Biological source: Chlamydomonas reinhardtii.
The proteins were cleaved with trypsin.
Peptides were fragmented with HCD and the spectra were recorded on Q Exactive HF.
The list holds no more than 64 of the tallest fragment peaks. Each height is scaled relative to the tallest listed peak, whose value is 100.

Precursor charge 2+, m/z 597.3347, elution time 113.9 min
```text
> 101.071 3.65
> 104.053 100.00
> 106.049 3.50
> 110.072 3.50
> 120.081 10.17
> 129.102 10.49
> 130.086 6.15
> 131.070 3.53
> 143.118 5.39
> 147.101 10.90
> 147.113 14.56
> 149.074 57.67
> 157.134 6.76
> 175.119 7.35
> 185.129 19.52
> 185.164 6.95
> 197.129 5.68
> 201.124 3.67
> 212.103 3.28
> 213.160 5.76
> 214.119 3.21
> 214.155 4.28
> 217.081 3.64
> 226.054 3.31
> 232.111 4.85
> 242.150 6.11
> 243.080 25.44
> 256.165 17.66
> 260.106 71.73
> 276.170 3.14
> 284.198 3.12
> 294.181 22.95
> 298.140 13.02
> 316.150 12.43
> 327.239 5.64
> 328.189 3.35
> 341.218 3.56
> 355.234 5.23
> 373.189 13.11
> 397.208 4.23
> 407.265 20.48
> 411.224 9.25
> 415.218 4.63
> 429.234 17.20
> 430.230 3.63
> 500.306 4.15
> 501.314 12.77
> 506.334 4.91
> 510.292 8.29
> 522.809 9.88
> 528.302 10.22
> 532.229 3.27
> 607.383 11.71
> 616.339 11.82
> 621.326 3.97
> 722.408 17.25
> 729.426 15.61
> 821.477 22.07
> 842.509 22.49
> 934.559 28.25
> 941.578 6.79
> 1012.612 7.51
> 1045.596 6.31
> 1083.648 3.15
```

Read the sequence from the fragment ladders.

In neutral form, the 2+ precursor at m/z 597.3347 has a mass of 1192.655 Da.

y ladder, read from the C-terminal end, beginning with water plus a proton (19.018):
y1 147.113: +128.095 = K
y2 294.181: +147.068 = F
y3 407.265: +113.084 = L/I
y4 506.334: +99.069 = V
y5 607.383: +101.049 = T
y6 722.408: +115.025 = D
y7 821.477: +99.069 = V
y8 934.559: +113.082 = L/I
From the last y ion up to MH+: 259.10 = possibly C(+57.02) + V, or M + Q (order not shown)

b ladder as read from the N-terminus, with a proton (1.007) as the base:
b2 260.106: +259.099 = possibly C(+57.02) + V, or M + Q (order not shown)
b3 373.189: +113.083 = L/I

These steps get as far as [gap 259.099]LVDTVLFK, leaving the gaps open. Read L as L or I.

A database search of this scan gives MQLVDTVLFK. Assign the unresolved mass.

The gap of 259.099 is MQ, calculated 259.099.
The whole peptide comes to 1192.653 Da, against 1192.655 measured.

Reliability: 99%
Fragment annotation:
- immonium M, 104.053
- b2, 260.106
- y8, 934.559
- b2-NH3, 243.080
- y2, 294.181
- y7, 821.477
- y3, 407.265
- y6, 722.408
- internal-LVDT, 429.234
- y1, 147.113
- b3, 373.189
- internal-VDT-H2O, 298.140
- internal-VDT, 316.150
- y5, 607.383
- y1-H2O, 129.102
- immonium F, 120.081
- y9-H2O^2, 522.809
- internal-LV-CO, 185.164
- y9-NH3, 1045.596
- y1-NH3, 130.086
- internal-QL, 242.150
- internal-LV, 213.160
- y4, 506.334
- a2, 232.111
- internal-VDTV, 415.218
- internal-QL-CO, 214.155
- internal-TV, 201.124
- immonium Q, 101.071
- internal-DT, 217.081
- internal-QLV, 341.218
- internal-LVD, 328.189
- y2-H2O, 276.170